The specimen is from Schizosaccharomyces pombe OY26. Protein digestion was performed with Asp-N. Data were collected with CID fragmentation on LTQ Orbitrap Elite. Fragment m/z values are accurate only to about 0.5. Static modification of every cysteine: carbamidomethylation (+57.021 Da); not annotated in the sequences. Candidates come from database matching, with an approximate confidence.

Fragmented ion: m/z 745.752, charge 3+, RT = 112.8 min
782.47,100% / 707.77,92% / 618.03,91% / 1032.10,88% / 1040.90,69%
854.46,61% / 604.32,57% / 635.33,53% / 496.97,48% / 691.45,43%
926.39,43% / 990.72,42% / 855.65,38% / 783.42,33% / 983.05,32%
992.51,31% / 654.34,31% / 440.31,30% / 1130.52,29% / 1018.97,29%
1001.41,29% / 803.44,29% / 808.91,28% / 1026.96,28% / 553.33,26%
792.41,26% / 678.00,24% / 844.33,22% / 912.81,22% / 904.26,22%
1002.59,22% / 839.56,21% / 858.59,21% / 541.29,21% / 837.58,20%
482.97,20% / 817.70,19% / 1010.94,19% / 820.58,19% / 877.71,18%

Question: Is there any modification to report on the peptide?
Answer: No, none.

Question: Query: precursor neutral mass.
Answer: In daltons, 2234.234, from (m/z − 1.00728) × 3.

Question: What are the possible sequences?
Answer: DRHLIFPLLEFLSLRQTH
Probability correct: 0.99
Competing matches: none

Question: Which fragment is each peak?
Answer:
b7^2+ 440.31
b8^2+ 496.97
y4 541.29
b9^2+ 553.33
b10^2+ 618.03
b5 635.33
y5 654.34
b11^2+ 691.45
y17^3+ 707.77
b6 782.47
b6 M+1 783.42
y13-17^2+ or y13-18^2+ 792.41
y7 854.46
y7 M+1 855.65
b15^2+ 926.39
y16^2+ 983.05
b8 992.51
y8 1001.41
y8 M+1 1002.59
b17^2+ 1040.90
y9 1130.52

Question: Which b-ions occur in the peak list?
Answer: b5, b6, b7, b8, b9, b10, b11, b15 and b17.

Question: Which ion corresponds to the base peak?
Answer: It is b6 at m/z 782.47: the first 6 residues (DRHLIF), charge 1+.

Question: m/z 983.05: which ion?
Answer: The ion y16^2+ gives the peak at m/z 983.05; it corresponds to the last 16 residues (HLIFPLLEFLSLRQTH), charge 2+.